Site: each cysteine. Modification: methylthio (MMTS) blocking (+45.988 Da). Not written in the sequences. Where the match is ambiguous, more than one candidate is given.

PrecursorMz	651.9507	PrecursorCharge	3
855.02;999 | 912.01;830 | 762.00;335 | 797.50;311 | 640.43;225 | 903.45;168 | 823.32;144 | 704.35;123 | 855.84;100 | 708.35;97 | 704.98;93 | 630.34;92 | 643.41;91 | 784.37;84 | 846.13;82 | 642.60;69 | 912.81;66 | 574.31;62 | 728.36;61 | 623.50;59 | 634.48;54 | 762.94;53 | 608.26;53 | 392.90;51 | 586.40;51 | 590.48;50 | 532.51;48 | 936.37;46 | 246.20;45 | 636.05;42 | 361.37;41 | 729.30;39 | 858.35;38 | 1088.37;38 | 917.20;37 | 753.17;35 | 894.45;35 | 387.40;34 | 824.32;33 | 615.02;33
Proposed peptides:
#1 MNDADNNDKLDGCELIK | 0.99
Modifications: only the fixed ones; Chemical formula: C77H128N22O31S3; Precursor error: +1.3 ppm; Backbone bonds with an ion: 9 of 16; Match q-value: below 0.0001; Species: Bemisia tabaci; Order not fixed by the main ion series: D8-K9, G12-K17
Assigned peaks: 855.02 [y(15)++] | 912.01 [y(16)++] | 762.00 [y(13)++] | 797.50 [y(14)++] | 823.32 [y(7)] | 704.35 [y(12)++] | 708.35 [y(6)] | 643.41 [b(12)-H2O++ or b(6)-H2O] | 846.13 [y(15)-H2O++] | 590.48 [y(10)++] | 936.37 [y(8)] | 246.20 [b(2)] | 824.32 [y(7) iso1]

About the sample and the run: The sample originates from Bemisia tabaci. Sample details: material: whole adult insects; medium: cotton seedlings. The protein sample was treated with trypsin for digestion. The data come from LTQ Orbitrap Velos. Fragment m/z values are accurate only to about 0.5.